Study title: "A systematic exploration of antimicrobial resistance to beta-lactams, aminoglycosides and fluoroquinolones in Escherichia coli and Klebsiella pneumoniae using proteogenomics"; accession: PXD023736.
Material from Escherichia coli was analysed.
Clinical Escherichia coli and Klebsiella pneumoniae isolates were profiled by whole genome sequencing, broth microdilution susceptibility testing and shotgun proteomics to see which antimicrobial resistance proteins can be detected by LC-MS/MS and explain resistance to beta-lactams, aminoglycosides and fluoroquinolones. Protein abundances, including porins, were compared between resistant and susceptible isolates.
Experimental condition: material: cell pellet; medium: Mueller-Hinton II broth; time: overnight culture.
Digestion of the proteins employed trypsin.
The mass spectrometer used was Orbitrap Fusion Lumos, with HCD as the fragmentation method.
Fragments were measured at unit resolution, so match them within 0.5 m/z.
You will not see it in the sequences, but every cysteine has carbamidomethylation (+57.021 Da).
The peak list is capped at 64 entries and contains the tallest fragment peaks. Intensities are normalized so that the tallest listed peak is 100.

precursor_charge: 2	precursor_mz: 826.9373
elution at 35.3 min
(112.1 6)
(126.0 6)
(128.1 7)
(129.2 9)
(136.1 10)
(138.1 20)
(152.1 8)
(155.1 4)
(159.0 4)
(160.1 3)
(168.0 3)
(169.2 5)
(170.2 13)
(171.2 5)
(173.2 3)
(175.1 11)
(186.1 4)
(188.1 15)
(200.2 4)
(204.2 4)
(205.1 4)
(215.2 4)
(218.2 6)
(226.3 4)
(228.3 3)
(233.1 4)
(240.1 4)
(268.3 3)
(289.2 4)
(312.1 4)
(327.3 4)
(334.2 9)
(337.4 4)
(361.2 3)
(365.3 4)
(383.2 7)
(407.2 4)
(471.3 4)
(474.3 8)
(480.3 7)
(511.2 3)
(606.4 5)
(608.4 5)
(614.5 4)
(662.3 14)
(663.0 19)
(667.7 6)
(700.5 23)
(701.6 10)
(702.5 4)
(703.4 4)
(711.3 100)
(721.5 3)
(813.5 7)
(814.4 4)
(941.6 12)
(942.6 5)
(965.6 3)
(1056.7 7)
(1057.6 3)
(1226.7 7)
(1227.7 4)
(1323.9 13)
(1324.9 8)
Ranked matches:
1) MTPPGLDKLPEAVER (confidence 99%)
Formula: C72H121N19O23S
Calculated monoisotopic mass: 1651.8603 Da
Error: -0.2 ppm
Matched intensity: 50%
Bonds covered: 9 of 14
Organism: Escherichia coli
Neutral mass: 1651.860 Da
Fragment assignments: [(175.1, "y1"), (215.2, "b2-H2O"), (233.1, "b2"), (312.1, "b3-H2O"), (407.2, "y7²⁺"), (471.3, "y8²⁺"), (474.3, "y4"), (662.3, "y12²⁺"), (700.5, "y6"), (701.6, "y6 M+1"), (711.3, "y13²⁺"), (813.5, "y7"), (814.4, "y7 M+1"), (941.6, "y8"), (942.6, "y8 M+1"), (1056.7, "y9"), (1057.6, "y9 M+1"), (1226.7, "y11"), (1227.7, "y11 M+1"), (1323.9, "y12"), (1324.9, "y12 M+1")]